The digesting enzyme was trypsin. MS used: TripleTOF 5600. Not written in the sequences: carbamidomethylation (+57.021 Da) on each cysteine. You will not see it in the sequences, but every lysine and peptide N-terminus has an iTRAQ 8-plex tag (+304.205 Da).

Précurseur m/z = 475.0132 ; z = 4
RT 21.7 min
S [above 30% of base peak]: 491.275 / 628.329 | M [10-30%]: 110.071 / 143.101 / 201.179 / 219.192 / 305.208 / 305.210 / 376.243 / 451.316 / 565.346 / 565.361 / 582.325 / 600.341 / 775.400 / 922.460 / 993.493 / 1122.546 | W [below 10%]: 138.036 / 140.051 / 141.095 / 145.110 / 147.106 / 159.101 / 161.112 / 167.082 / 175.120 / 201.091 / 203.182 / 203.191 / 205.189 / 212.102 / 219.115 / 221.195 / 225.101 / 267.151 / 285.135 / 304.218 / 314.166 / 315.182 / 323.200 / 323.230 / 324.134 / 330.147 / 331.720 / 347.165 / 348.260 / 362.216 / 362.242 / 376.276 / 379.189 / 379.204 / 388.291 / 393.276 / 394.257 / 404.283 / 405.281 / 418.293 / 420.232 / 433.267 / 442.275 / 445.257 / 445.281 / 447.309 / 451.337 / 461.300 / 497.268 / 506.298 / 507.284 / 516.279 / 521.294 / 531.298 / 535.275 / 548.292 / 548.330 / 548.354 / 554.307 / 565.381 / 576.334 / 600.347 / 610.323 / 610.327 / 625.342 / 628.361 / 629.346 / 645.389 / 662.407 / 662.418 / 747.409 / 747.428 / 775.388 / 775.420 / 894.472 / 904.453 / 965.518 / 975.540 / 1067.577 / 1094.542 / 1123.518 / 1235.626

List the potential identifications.
AN[Deamidated]HFFAELPNK
Confidence in the match: 99%

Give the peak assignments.
- 451.316: y1+
- 565.361: y2+
- 662.418: y3+
- 376.243: b1+
- 491.275: b2+
- 628.329: b3+
- 775.400: b4+
- 922.460: b5+
- 993.493: b6+
- 497.268: b6++
- 1122.546: b7+
- 1235.626: b8+
- 548.330: y2-NH3+
- 645.389: y3-NH3+
- 323.200: y3-NH3++
- 610.323: b3-H2O+
- 379.204: b4-H2O++
- 904.453: b5-H2O+
- 348.260: a1+
- 600.341: a3+
- 747.409: a4+
- 894.472: a5+
- 212.102: internal-PN
- 285.135: internal-HF
- 110.071: imm. H
- 305.210: cleaved tag

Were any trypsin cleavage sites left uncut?
No missed cleavages.

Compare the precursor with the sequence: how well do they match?
The expected m/z is 475.0162, making the error -6.2 ppm.

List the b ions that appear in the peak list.
b1, b2, b3, b4, b5, b6, b7 and b8.